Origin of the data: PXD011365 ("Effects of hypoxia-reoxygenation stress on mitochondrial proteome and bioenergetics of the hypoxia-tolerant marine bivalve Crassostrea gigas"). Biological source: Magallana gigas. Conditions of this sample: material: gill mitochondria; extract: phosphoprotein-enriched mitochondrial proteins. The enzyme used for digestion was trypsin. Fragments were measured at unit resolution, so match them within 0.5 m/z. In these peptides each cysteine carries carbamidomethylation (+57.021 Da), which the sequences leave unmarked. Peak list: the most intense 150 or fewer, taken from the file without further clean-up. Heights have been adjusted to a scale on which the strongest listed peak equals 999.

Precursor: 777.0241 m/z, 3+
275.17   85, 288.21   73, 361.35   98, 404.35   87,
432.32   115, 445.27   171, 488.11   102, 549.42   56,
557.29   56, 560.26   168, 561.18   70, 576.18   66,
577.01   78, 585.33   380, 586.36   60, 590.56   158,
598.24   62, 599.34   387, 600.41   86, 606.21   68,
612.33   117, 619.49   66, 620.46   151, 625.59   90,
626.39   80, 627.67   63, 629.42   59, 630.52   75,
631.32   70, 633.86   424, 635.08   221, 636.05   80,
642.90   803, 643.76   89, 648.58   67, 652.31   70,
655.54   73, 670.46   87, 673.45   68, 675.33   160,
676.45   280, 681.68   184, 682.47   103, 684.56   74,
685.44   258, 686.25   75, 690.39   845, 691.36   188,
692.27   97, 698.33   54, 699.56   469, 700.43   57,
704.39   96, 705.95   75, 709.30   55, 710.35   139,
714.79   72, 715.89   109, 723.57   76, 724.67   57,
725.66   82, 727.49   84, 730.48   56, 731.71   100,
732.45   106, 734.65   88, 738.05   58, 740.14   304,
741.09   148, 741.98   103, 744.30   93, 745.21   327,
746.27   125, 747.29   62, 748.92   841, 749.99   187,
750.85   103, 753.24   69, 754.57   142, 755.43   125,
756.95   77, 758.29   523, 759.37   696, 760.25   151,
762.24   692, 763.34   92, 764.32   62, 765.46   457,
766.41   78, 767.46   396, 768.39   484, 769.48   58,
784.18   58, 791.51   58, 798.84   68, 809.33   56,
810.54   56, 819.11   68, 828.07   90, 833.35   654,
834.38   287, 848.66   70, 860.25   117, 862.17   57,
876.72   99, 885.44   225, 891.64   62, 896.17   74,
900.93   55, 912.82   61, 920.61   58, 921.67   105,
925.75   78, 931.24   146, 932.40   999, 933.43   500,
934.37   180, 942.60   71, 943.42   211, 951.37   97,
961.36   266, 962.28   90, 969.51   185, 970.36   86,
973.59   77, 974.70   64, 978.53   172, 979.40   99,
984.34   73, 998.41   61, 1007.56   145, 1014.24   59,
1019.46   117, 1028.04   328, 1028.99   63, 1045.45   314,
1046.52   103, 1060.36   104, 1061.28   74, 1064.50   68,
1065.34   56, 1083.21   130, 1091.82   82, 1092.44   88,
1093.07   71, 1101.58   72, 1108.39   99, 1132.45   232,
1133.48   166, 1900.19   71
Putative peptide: SNNGDKWEEHSIVASDDAVQK [very strong]
Mods: none | Calculated monoisotopic mass: 2328.0618 Da | Precursor error: -4.9 ppm | Bond coverage: 16 of 20 | Residues whose order the peaks leave open: S1-N2, G4-D5, K6-E8
Fragment ions: 932.40 = y9, 690.39 = b12-H2O++, 748.92 = b13++, 642.90 = b11++, 762.24 = y7, 833.35 = y8, 933.43 = y9 iso1, 699.56 = b12++ or y13++, 633.86 = b11-H2O++, 599.34 = b10++, 1028.04 = b19++, 745.21 = y7-NH3, 1045.45 = y10, 834.38 = y8 iso1, 1132.45 = y11, 885.44 = b16++, 969.51 = b18-H2O++, 978.53 = b18++, 445.27 = y4, 560.26 = y5, 1133.48 = y11 iso1, 675.33 = y6, 931.24 = b8, 1007.56 = y18++, 746.27 = y7-NH3 iso1, 921.67 = y16++, 1060.36 = b9, 1046.52 = y10 iso1, 488.11 = b5, 744.30 = y7-H2O, 763.34 = y7 iso1, 828.07 = b15++, 1092.44 = b20++, 275.17 = y2, 1061.28 = b9 iso1, 561.18 = y5 iso1, 1064.50 = y19++, 598.24 = b6-H2O, 998.41 = y18-H2O++